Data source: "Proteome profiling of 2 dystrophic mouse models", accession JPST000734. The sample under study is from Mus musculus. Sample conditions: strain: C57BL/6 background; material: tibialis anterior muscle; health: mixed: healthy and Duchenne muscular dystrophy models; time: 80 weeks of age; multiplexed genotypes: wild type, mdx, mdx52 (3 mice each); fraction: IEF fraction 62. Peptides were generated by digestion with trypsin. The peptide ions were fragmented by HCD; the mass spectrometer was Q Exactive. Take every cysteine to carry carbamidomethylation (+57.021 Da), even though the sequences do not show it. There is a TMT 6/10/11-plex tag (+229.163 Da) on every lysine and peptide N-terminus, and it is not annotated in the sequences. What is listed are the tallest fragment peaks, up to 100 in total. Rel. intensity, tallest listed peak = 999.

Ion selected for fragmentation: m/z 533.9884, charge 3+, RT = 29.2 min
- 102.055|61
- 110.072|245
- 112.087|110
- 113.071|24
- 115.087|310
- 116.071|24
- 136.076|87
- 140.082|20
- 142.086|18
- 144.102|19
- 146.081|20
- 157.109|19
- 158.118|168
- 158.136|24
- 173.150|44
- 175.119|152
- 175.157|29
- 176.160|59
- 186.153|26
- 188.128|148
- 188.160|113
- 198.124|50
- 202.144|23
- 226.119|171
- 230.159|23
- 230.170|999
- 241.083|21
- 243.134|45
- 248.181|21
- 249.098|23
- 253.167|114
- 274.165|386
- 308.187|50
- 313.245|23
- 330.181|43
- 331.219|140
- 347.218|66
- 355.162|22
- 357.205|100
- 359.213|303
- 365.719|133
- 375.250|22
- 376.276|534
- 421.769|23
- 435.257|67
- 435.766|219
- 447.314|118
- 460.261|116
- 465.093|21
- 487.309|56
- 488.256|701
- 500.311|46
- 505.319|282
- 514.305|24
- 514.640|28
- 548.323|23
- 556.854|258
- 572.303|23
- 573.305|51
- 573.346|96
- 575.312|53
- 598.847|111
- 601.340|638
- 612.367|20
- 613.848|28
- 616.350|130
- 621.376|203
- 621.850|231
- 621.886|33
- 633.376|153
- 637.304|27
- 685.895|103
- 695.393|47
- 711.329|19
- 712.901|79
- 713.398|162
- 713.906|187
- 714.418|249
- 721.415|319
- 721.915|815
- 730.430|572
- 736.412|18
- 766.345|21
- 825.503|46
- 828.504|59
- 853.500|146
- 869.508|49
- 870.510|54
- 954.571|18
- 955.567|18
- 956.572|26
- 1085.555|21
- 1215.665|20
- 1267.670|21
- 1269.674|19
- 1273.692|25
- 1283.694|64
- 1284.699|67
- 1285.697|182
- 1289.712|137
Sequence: EELLRPQEK
Posterior probability: 99%
PTMs: only the fixed ones
Share of listed intensity explained: 57%
Cleavages seen: 8 of 8
Assignments: imm. E (102.06); imm. R-NH3 (112.09); int(PQ-CO) (198.12); int(PQ) (226.12); tag ion (230.17); int(EL) (243.13); y2++ (253.17); y3-H2O++ (308.19); a1+ (331.22); int(PQE) (355.16); y4-NH3++ (357.21); b1+ (359.21); y4++ (365.72); y1+ (376.28); y5-NH3++ (435.26); b5++ (435.77); a2+ (460.26); y2-H2O+ (487.31); b2+ (488.26); y6++ (500.31); y2+ (505.32); b7++ (548.32); y7++ (556.85); a3+ (573.35); b3+ (601.34); y8-H2O++ (612.37); y3-NH3+ (616.35); y8++ (621.38); y3+ (633.38); y4-NH3+ (713.40); b4+ (714.42); y4+ (730.43); b5-NH3+ (853.50); y5-NH3+ (869.51); y5-NH3+ 13C (870.51)